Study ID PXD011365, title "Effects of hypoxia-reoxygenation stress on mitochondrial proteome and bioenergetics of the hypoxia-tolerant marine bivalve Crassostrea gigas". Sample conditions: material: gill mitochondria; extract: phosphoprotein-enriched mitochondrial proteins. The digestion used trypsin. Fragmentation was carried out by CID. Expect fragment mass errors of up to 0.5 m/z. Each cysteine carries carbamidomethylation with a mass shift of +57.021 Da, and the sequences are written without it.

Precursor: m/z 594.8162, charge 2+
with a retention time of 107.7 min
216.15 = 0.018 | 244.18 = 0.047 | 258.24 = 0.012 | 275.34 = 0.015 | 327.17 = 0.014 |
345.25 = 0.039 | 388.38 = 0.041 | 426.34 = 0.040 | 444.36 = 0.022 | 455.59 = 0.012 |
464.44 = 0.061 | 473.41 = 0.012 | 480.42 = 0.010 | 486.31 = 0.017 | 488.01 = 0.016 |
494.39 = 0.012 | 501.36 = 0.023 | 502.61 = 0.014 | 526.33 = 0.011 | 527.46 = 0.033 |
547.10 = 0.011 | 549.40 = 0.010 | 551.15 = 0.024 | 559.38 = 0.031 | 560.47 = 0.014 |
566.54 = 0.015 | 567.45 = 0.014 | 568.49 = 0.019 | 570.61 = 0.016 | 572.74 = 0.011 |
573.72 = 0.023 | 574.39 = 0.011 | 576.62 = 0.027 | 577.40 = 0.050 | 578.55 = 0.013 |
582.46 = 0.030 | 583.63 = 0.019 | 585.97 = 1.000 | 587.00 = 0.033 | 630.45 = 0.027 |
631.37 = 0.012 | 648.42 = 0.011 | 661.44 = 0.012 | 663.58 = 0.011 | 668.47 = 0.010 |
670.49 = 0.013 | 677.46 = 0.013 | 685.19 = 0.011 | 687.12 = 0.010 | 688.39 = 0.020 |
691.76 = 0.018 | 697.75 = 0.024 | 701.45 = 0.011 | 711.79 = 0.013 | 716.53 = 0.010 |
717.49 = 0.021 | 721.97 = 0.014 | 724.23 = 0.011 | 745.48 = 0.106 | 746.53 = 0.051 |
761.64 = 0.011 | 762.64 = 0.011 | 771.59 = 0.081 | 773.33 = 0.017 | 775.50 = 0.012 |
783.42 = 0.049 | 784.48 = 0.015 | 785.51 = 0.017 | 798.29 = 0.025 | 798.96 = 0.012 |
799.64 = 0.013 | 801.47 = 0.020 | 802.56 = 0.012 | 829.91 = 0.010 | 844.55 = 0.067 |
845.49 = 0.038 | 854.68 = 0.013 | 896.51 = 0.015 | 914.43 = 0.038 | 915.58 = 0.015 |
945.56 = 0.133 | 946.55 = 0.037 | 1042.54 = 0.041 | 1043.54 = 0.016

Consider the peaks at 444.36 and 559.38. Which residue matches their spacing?
The interval measures 115.02 and matches aspartate (D), residue mass 115.03.

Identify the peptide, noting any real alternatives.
{"GWTVDELIQK": "firm, 99%"}

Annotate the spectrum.
b2 at 244.18 | b3 at 345.25 | y3 at 388.38 | b4-H2O at 426.34 | b4 at 444.36 | y4 at 501.36 | b5 at 559.38 | b5 isotope at 560.47 | p-H2O 2+ at 585.97 | y5 at 630.45 | y5 isotope at 631.37 | y6 at 745.48 | y6 isotope at 746.53 | b7-H2O at 783.42 | b7-H2O isotope at 784.48 | y7 at 844.55 | y7 isotope at 845.49 | b8 at 914.43 | b8 isotope at 915.58 | y8 at 945.56 | y8 isotope at 946.55 | b9 at 1042.54 | b9 isotope at 1043.54

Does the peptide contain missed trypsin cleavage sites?
No.

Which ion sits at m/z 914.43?
The ion observed at m/z 914.43 is b8. It represents the first 8 residues (GWTVDELI), charge 1+.